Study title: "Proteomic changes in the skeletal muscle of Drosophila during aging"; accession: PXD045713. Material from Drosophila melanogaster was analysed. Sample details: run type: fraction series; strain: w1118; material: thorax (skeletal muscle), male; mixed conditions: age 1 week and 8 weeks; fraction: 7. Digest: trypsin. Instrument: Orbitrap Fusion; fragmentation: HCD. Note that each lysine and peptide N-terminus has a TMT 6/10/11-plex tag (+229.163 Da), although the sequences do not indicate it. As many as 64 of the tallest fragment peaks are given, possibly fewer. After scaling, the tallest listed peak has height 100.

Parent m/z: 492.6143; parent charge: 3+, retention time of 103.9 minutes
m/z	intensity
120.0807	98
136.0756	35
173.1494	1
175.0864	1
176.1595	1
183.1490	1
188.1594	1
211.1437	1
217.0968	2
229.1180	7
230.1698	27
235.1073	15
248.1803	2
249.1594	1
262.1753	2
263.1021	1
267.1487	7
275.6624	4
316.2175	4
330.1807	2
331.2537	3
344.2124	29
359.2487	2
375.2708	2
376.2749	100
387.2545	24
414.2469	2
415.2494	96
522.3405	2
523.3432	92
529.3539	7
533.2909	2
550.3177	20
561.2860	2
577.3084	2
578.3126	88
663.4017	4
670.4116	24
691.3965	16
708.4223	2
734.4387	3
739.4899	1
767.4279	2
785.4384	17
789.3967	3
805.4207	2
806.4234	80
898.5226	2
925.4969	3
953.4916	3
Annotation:
  376.27 y1+
  120.08 immonium F
  415.25 b2+
  523.34 y2+
  578.31 b3+
  806.42 b5+
  136.08 immonium Y
  344.21 b1+
  230.17 whole tag
  387.25 a2+
  670.41 y3+
  550.32 a3+
  785.44 y4+
  691.40 b4+
  235.11 int(AY)
  229.12 int(LD)
  316.22 a1+
  663.40 a4+
  789.40 b5-NH3+
  953.49 b6+
  925.50 a6+
  767.43 y4-H2O+
  262.18 y2++
  561.29 b3-NH3+
  359.25 y1-NH3+
  898.52 y5+
  263.10 int(DF)
Likeliest peptide: NAYLDFFK, 99%
Modifications: only the fixed ones | Formula: C66[13C]8H108N12[15N]2O17 | Monoisotopic mass: 1474.8226 Da | Precursor mass error: -1.0 ppm | Share of listed intensity explained: 94% | Bonds covered: 7 of 7 | Protein match: Alanine--tRNA ligase, cytoplasmic (AlaRS, Q9VLM8) | Precursor neutral mass: 1474.821 Da | Order not fixed by the main ion series: none